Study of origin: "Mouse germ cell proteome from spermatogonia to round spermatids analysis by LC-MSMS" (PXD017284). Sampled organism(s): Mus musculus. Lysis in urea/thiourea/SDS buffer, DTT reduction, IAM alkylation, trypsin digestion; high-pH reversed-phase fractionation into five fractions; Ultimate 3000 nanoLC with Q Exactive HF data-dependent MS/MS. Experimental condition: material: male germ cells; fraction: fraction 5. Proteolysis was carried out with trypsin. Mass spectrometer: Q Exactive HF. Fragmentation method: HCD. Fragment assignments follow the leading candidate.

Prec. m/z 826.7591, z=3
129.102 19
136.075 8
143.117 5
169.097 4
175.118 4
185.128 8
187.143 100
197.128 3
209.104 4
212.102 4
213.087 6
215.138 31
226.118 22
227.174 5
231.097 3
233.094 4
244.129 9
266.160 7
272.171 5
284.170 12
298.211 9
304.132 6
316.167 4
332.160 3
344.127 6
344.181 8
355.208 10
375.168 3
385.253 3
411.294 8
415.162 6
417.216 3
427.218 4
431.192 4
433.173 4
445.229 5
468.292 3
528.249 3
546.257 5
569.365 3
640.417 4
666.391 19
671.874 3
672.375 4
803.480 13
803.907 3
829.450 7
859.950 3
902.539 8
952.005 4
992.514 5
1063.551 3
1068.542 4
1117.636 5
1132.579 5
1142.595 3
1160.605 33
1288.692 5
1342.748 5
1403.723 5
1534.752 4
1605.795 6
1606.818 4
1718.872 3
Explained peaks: 187.143 -> a2, 1160.605 -> y10, 215.138 -> b2, 666.391 -> y6, 129.102 -> y1-H2O, 284.170 -> y2, 355.208 -> y3, 298.211 -> int(ALL), 244.129 -> int(DK), 344.181 -> b3, 136.075 -> Y immonium, 185.128 -> int(AL), 829.450 -> y7, 266.160 -> y2-H2O, 1605.795 -> y14, 213.087 -> int(ET-H2O), 304.132 -> int(TMA), 1132.579 -> y20++, 1403.723 -> y12, 445.229 -> b4, 227.174 -> int(LL), 992.514 -> y8, 1288.692 -> y11, 952.005 -> y17++, 433.173 -> int(ETMA), 431.192 -> int(LAMD), 233.094 -> int(TM), 1534.752 -> y13, 427.218 -> b4-H2O, 316.167 -> int(MAL), 169.097 -> int(PA), 231.097 -> int(ET), 1718.872 -> y15, 468.292 -> y4, 1063.551 -> y9, 417.216 -> int(TMAL), 859.950 -> y15++, 375.168 -> int(MDK), 1142.595 -> y10-H2O, 332.160 -> int(PAY), 197.128 -> b2-H2O
Sequence: TLETMALLAMDKPAYYPTIAHK
Estimated confidence: almost certain, 99%
Theoretical neutral mass: 2477.2698 Da
Precursor error: -5.8 ppm
Explained intensity: 75%
Bonds covered: 17 of 21
From protein: Testis-expressed protein 11 (Tex11, Q14AT2)
Protein positions: 759-780
Species: Mus musculus
Order not shown by the fragments: T1-L2, A6-L7, P17-T18, H21-K22